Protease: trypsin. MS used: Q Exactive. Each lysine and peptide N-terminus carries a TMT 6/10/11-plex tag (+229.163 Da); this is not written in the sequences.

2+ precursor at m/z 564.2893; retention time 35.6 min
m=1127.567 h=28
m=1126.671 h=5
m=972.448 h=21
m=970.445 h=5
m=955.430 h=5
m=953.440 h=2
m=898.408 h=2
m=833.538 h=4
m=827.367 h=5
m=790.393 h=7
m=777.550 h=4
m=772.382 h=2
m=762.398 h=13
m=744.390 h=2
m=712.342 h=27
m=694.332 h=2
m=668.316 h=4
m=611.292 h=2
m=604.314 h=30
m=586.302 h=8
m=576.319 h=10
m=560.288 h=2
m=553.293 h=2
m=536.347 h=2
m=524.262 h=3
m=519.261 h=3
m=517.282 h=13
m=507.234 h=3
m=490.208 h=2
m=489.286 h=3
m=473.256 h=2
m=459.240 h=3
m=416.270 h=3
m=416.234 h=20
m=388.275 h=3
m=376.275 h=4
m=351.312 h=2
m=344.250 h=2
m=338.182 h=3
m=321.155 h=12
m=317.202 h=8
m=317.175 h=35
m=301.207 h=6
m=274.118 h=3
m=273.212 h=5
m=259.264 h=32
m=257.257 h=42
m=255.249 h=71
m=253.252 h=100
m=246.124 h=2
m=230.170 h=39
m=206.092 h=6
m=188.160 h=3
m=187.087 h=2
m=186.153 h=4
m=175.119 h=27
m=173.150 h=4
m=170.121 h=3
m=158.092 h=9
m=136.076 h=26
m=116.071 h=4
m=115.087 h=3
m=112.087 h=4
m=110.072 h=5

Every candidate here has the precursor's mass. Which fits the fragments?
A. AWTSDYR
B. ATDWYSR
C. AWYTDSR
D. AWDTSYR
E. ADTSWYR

Answer: E (ADTSWYR). Compare the matched b and y ions: 6 for A, 6 for B, 4 for C, 6 for D and 11 for E.

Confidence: secure
Peak labels:
| m/z | ion |
|---|---|
| 175.119 | y1 |
| 338.182 | y2 |
| 524.262 | y3 |
| 611.292 | y4 |
| 712.342 | y5 |
| 827.367 | y6 |
| 301.207 | b1 |
| 416.234 | b2 |
| 517.282 | b3 |
| 604.314 | b4 |
| 790.393 | b5 |
| 158.092 | y1-NH3 |
| 321.155 | y2-NH3 |
| 507.234 | y3-NH3 |
| 694.332 | y5-H2O |
| 586.302 | b4-H2O |
| 772.382 | b5-H2O |
| 273.212 | a1 |
| 489.286 | a3 |
| 576.319 | a4 |
| 762.398 | a5 |
| 1127.567 | prec |
| 112.087 | imm. R-NH3 |
| 136.076 | imm. Y |
| 230.170 | whole tag |